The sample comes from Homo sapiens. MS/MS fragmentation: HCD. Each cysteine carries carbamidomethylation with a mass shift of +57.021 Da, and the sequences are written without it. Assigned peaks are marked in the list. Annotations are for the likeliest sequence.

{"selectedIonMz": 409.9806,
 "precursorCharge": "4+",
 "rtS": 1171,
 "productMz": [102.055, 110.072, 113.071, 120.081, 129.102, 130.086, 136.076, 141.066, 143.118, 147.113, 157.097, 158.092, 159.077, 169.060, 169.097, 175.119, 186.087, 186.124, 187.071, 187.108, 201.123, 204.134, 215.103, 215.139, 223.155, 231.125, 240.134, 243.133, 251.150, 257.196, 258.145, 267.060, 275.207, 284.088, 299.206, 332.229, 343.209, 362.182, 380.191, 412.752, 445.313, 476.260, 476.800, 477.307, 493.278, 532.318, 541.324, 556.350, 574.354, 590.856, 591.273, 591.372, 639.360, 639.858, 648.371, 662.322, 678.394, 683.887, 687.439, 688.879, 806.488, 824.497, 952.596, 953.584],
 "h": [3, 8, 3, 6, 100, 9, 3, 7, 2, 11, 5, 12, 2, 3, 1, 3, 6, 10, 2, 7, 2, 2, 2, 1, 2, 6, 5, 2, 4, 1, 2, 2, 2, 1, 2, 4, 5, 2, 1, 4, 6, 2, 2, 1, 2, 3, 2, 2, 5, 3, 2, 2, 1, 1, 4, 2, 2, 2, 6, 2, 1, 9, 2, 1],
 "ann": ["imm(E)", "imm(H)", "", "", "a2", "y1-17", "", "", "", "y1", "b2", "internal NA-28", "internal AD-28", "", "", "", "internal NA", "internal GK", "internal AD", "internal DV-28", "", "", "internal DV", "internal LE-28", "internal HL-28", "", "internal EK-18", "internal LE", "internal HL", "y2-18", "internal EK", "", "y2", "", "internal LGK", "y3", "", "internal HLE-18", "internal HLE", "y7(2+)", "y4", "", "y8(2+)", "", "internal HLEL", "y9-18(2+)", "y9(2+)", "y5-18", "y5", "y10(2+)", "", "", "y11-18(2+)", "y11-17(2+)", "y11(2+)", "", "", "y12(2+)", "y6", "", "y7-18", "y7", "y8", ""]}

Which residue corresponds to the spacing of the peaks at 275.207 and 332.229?
Between the peaks lies a gap of 57.022, matching glycine (G), for which the residue mass is 57.021.

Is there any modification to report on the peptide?
None.

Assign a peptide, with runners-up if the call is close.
{"GVNADVEKHLELGKK": "near certain"}

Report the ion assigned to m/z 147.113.
For m/z 147.113, the assignment is y1: the last residue (K), charge 1+.

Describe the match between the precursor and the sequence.
That is an error of -0.7 ppm, since the calculated m/z is 409.9809.